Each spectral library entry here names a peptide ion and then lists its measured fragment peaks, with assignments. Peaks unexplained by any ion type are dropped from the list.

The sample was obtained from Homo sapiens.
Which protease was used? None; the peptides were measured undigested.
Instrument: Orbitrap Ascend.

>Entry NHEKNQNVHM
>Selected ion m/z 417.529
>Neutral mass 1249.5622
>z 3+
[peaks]
[110.071,100] = imm(H)
[150.058,27] = y1
[235.083,46] = b2-NH3
[252.110,50] = b2
[287.118,50] = y2
[379.515,40] = y9(3+)
[381.150,23] = b3
[424.686,15] = b7-NH3(2+)
[500.231,25] = y4
[611.267,21] = y5-NH3
$$$$
Estimated confidence: near certain, 99%

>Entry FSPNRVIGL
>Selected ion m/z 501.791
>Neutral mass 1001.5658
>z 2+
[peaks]
[120.081,33] = imm(F)
[132.102,9] = y1
[189.124,5] = y2
[207.113,18] = a2
[235.108,6] = b2
[368.204,3] = internal PNR
[580.354,5] = internal PNRVI
[671.419,7] = y6
[768.472,100] = y7
[814.461,6] = b7
[855.502,5] = y8
$$$$
Estimated confidence: very likely, 95%

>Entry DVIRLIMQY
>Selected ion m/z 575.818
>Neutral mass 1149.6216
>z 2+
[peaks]
[136.076,21] = imm(Y)
[182.081,20] = y1
[187.108,33] = a2
[292.129,24] = y2-H2O
[293.114,15] = y2-NH3
[484.288,23] = b4
[597.376,23] = b5
[682.458,15] = a6
[710.455,100] = b6
[813.505,20] = a7
[823.451,19] = y6
[841.495,69] = b7
[969.561,70] = b8
$$$$
Estimated confidence: near certain, 99%

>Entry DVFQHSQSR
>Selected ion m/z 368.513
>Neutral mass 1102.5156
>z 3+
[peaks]
[110.071,17] = imm(H)
[112.087,3] = imm(R-NH3)
[120.081,39] = imm(F)
[158.093,5] = y1-NH3
[175.119,20] = y1
[187.108,81] = a2
[262.151,4] = y2
[276.135,5] = internal FQ
[363.171,11] = y6-NH3(2+)
[390.209,9] = y3
[413.193,4] = internal FQH
[477.242,51] = y4
[596.290,20] = y5-H2O
[614.301,100] = y5
[872.406,5] = y7-NH3
[889.427,24] = y7
$$$$
Estimated confidence: near certain, 99%